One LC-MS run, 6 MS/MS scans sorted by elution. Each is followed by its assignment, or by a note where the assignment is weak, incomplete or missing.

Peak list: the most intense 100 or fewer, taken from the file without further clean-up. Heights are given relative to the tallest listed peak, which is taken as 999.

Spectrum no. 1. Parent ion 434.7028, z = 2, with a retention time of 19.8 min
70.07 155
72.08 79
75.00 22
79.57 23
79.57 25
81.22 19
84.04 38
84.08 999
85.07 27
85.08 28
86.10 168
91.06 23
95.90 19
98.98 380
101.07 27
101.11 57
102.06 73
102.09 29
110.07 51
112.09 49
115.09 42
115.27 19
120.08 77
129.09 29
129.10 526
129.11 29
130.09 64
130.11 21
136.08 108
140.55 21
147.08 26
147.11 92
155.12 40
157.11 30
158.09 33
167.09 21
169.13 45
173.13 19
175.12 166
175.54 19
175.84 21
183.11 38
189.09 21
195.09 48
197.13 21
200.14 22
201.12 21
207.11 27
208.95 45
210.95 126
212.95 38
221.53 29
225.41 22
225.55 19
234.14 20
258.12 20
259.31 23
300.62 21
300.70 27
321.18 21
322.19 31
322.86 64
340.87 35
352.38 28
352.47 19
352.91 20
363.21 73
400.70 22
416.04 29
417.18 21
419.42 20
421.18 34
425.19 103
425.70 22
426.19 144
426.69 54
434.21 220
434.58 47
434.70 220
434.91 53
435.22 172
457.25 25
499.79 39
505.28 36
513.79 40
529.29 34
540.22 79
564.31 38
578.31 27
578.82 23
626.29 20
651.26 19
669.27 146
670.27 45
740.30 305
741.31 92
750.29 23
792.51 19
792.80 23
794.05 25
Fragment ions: 175.12 (y1), 322.19 (y2), 425.19 (y3), 540.22 (y4), 669.27 (y5), 740.30 (y6), 200.14 (b2), 157.11 (y1-H2O), 158.09 (y1-NH3), 651.26 (y5-H2O), 183.11 (b2-NH3), 101.11 (a1), 425.70 (prec-H2O++), 426.19 (prec-NH3++), 434.70 (prec++), 84.04 (imm(E-H2O)), 84.08 (imm(K-NH3)), 102.06 (imm(E)), 112.09 (imm(R-NH3)), 120.08 (imm(F)), 129.11 (imm(R)), 85.08 (imm(K-NH3) 13C), 426.69 (prec-NH3++ 13C), 670.27 (y5 13C), 741.31 (y6 13C)
Matches:
1. KAEDCFR [0.99]
Molecular formula: C36H57N11O12S
Precursor mass error: +0.2 ppm
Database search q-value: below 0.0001
From protein: Xaa-Arg dipeptidase (PM20D2, Q8IYS1)
Taxon: Homo sapiens
Neutral mass: 867.391 Da

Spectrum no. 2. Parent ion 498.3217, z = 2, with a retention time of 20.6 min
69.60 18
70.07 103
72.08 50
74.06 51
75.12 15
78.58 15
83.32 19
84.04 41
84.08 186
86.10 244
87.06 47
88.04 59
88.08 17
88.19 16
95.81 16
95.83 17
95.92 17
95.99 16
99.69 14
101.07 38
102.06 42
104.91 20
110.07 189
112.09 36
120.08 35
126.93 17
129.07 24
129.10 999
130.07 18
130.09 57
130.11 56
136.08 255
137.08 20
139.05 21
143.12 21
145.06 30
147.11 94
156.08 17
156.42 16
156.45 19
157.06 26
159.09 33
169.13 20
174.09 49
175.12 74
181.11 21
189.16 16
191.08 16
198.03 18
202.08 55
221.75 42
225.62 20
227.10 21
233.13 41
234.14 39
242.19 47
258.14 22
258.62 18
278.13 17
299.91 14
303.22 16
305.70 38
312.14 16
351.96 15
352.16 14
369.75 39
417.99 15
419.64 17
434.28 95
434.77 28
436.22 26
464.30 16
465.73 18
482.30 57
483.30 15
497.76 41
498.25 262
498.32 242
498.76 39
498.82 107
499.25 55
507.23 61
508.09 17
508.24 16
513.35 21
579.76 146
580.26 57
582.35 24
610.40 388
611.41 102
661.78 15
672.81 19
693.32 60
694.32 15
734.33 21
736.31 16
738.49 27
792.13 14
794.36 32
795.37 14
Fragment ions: 147.11 (y1), 303.22 (y2), 513.35 (y4), 610.40 (y5), 305.70 (y5++), 738.49 (y6), 369.75 (y6++), 145.06 (b2), 258.14 (b3), 129.10 (y1-H2O), 130.09 (y1-NH3), 498.32 (prec++), 464.30 (int(PPLR)), 70.07 (imm(P)), 84.08 (imm(K-NH3)), 86.10 (imm(L/I)), 112.09 (imm(R-NH3)), 130.11 (y1-H2O 13C), 498.82 (prec++ 13C), 611.41 (y5 13C)
Matches:
1. SGLKPPLRK [0.99]
Molecular formula: C45H82N14O11
Precursor mass error: +0.1 ppm
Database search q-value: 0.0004
From protein: Transforming acidic coiled-coil-containing protein 3 (TACC3, Q9Y6A5)
Taxon: Homo sapiens
Neutral mass: 994.629 Da

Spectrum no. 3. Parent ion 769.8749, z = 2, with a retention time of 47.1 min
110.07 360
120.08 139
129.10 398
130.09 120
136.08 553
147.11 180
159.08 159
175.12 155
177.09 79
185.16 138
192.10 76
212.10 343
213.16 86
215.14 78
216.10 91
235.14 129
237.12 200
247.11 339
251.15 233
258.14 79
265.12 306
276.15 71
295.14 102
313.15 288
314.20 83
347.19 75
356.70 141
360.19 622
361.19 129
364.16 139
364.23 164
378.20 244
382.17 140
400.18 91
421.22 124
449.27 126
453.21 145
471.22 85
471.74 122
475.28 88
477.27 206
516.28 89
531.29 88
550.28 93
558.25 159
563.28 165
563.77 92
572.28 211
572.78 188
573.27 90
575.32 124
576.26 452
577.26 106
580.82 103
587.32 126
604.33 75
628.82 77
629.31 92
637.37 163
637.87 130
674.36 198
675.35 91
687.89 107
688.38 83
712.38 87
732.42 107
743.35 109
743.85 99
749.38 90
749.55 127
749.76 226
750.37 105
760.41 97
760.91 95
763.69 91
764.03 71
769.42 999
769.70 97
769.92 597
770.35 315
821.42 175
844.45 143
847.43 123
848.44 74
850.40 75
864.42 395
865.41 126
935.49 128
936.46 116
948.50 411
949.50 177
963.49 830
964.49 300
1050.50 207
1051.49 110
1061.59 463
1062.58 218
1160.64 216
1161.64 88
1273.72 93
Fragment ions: 177.09 (y2), 576.26 (y6), 251.15 (b2), 364.23 (b3), 550.28 (b5), 749.38 (b7), 864.42 (b8), 963.49 (b9), 159.08 (y2-H2O), 558.25 (y6-H2O), 629.31 (b12-H2O++), 935.49 (a9), 295.14 (int(PNT-H2O)), 313.15 (int(PNT)), 400.18 (int(PNTS)), 471.22 (int(PNTSA)), 110.07 (imm(H)), 577.26 (y6 13C), 964.49 (b9 13C)
Matches:
1. LHLADAQDVPNTSAS [0.99]
Molecular formula: C64H103N19O25
Precursor mass error: -1.3 ppm
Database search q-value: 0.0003
From protein: Coiled-coil domain-containing protein 28A (CCDC28A, Q8IWP9)
Taxon: Homo sapiens
Neutral mass: 1537.735 Da
Probably co-isolated: RLTGFHETSNINDFSAGVANR (3+), giving 175.12 (y1), 575.32 (b5), 587.32 (y6), 674.36 (y7), 821.42 (y8)

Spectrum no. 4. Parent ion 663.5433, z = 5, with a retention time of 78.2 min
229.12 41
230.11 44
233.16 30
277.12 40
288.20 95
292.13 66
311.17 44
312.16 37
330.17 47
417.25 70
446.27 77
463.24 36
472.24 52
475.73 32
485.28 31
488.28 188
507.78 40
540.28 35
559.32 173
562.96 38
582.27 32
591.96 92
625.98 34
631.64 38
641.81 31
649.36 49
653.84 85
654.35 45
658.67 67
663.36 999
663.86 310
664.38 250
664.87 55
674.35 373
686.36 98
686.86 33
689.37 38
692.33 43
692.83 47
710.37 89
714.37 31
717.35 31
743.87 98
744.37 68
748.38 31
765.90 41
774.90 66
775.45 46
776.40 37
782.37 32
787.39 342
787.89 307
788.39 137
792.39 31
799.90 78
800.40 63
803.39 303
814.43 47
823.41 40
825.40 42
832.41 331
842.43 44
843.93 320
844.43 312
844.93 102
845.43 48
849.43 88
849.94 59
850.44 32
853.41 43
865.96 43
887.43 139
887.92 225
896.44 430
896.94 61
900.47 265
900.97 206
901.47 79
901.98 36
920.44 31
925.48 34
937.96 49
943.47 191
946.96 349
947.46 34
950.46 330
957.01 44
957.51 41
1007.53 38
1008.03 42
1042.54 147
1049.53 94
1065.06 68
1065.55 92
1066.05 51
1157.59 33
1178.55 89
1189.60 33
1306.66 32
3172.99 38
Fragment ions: 446.27 (y4), 686.36 (y11++), 743.87 (y12++), 787.39 (y13++), 843.93 (y14++), 562.96 (y14+++), 900.47 (y15++), 957.01 (y16++), 1007.53 (y17++), 1065.06 (y18++), 710.37 (y18+++), 814.43 (b15++), 782.37 (b7-NH3), 853.41 (b8-NH3), 641.81 (b12-H2O++), 692.33 (b13-H2O++), 692.83 (b13-NH3++), 1157.59 (b21-H2O++), 312.16 (int(IDT-H2O)), 330.17 (int(IDT)), 686.86 (y11++ 13C), 744.37 (y12++ 13C), 787.89 (y13++ 13C), 788.39 (y13++ 13C2), 844.43 (y14++ 13C), 844.93 (y14++ 13C2), 845.43 (y14++ 13C3), 900.97 (y15++ 13C), 901.47 (y15++ 13C2), 901.98 (y15++ 13C3), 957.51 (y16++ 13C), 1008.03 (y17++ 13C)
Matches:
1. QVEKANEAMAIDTLLISDELFRHQDVATR [0.90]
Molecular formula: C142H233N41O48S
Precursor mass error: +0.9 ppm
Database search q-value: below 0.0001
From protein: Protein pelota homolog (PELO, Q9BRX2)
Taxon: Homo sapiens
Neutral mass: 3312.680 Da

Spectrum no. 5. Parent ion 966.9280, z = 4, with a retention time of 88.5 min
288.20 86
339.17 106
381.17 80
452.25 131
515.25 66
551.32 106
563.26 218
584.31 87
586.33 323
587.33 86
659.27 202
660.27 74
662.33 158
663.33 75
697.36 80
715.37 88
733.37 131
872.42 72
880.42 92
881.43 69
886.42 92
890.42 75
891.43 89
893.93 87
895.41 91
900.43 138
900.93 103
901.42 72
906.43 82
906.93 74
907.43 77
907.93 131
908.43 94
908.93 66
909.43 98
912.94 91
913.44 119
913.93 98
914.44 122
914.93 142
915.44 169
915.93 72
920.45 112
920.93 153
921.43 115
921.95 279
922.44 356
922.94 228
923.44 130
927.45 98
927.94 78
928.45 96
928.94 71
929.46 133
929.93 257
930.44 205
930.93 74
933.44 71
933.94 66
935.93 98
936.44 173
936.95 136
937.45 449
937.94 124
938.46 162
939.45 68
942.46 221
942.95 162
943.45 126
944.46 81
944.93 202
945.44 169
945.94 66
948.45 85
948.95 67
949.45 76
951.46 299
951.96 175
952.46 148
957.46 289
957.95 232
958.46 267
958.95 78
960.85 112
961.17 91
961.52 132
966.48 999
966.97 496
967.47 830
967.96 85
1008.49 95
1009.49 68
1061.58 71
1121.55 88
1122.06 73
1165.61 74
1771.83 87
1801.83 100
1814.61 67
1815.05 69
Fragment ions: 563.26 (y5), 662.33 (y6), 733.37 (y7), 880.42 (y8), 937.45 (y9), 1008.49 (y10), 890.42 (y17++), 927.45 (b11-H2O), 663.33 (y6 13C), 881.43 (y8 13C), 928.45 (b11-H2O 13C), 938.46 (y9 13C), 1009.49 (y10 13C)
Matches:
1. ACGKAGCALLGGETAEM(ox)PDMYPPGEYDLAGFAVGAMER [0.30]
2. ACGKAGCALLGGETAEMPDM(ox)YPPGEYDLAGFAVGAMER [0.30]
Neutral mass: 3863.683 Da

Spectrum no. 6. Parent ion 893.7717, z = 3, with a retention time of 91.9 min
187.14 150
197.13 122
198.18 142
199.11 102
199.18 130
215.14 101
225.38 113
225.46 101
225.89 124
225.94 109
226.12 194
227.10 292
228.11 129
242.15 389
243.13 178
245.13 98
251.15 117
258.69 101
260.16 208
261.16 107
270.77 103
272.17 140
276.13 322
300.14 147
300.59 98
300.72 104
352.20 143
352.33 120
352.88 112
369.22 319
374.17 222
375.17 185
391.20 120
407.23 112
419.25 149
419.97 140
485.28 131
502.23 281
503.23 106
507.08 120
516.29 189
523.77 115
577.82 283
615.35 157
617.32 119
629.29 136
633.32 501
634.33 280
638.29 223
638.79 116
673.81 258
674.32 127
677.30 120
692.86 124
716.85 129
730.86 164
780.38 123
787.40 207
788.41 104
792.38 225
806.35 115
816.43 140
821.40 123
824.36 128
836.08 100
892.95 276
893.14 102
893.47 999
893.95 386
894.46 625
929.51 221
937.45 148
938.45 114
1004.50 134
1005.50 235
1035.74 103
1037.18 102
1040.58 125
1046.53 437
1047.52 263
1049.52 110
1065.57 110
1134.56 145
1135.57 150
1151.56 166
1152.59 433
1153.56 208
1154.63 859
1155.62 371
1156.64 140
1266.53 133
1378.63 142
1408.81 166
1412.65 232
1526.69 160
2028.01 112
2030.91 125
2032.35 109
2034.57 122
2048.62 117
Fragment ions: 272.17 (y2), 369.22 (y3), 516.29 (y4), 615.35 (y5), 816.43 (y7), 929.51 (y8), 1154.63 (y10), 577.82 (y10++), 502.23 (b11++), 352.20 (y3-NH3)
Matches:
1. GSDESIGKGDGFDFLPQLNSVFPPR [0.90]
Molecular formula: C120H179N31O39
Precursor mass error: -1.6 ppm
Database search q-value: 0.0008
From protein: Protein NEDD1 (NEDD1, Q8NHV4)
Taxon: Homo sapiens
Neutral mass: 2678.293 Da
Probably co-isolated: LTGKDVNFEFPEFQL (2+), giving 215.14 (b2), 260.16 (y2), 407.23 (y3), 633.32 (y5), 1004.50 (b9), 1151.56 (b10)

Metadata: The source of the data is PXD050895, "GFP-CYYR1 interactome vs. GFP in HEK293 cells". The sample is from Homo sapiens. Digest: trypsin. The instrument in this experiment was Q Exactive HF-X; ions were fragmented by HCD.